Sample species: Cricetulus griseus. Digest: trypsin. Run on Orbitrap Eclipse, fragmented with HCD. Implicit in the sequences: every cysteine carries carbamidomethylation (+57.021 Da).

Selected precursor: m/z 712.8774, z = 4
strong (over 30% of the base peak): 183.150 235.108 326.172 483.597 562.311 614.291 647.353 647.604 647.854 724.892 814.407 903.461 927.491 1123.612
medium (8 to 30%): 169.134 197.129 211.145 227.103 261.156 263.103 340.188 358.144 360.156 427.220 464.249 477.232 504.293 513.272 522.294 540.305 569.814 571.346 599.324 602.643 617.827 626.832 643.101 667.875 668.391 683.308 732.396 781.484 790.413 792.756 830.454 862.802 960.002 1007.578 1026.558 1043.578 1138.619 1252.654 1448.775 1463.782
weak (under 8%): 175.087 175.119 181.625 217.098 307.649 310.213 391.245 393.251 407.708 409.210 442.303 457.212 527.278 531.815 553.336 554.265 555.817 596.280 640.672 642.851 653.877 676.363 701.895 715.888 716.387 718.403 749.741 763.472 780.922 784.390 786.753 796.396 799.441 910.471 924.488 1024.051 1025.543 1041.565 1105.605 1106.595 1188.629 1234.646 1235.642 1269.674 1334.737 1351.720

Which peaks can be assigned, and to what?
* 261.156 = y2
* 477.232 = y4
* 614.291 = y5
* 307.649 = y5 2+
* 814.407 = y7
* 407.708 = y7 2+
* 927.491 = y8
* 464.249 = y8 2+
* 1026.558 = y9
* 1123.612 = y10
* 562.311 = y10 2+
* 1252.654 = y11
* 626.832 = y11 2+
* 1351.720 = y12
* 676.363 = y12 2+
* 1448.775 = y13
* 724.892 = y13 2+
* 483.597 = y13 3+
* 790.413 = y14 2+
* 527.278 = y14 3+
* 903.461 = y16 2+
* 602.643 = y16 3+
* 960.002 = y17 2+
* 1024.051 = y18 2+
* 749.741 = y20 3+
* 1188.629 = y21 2+
* 792.756 = y21 3+
* 830.454 = y22 3+
* 862.802 = y23 3+
* 647.353 = y23 4+
* 263.103 = b2
* 360.156 = b3
* 1043.578 = b9
* 522.294 = b9 2+
* 1269.674 = b11
* 596.280 = y5-H2O
* 796.396 = y7-H2O
* 910.471 = y8-NH3
* 1105.605 = y10-H2O
* 1106.595 = y10-NH3
* 1234.646 = y11-H2O
* 617.827 = y11-H2O 2+
* 715.888 = y13-H2O 2+
* 784.390 = b7-H2O
* 235.108 = a2
* 169.134 = int PV-CO
* 183.150 = int PI-CO
* 197.129 = int PV
* 211.145 = int PI
* 227.103 = int PE
* 310.213 = int PVL
* 326.172 = int PVE
* 340.188 = int PIE
* 358.144 = int PEM
* 427.220 = int PIES
* 442.303 = int SIKL
* 457.212 = int EMPV
* 540.305 = int PIESI
* 554.265 = int PEMPV
* 683.308 = int PEMPVE
* 647.604 = y23 4+ isotope
* 647.854 = y23 4+ 2nd isotope
* 716.387 = y13-H2O 2+ isotope
* 1235.642 = y11-H2O isotope

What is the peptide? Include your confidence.
DFPIESIKLPEMPVEPVLTVHSENK
Confidence: confident, 99%
Alternative assignments: none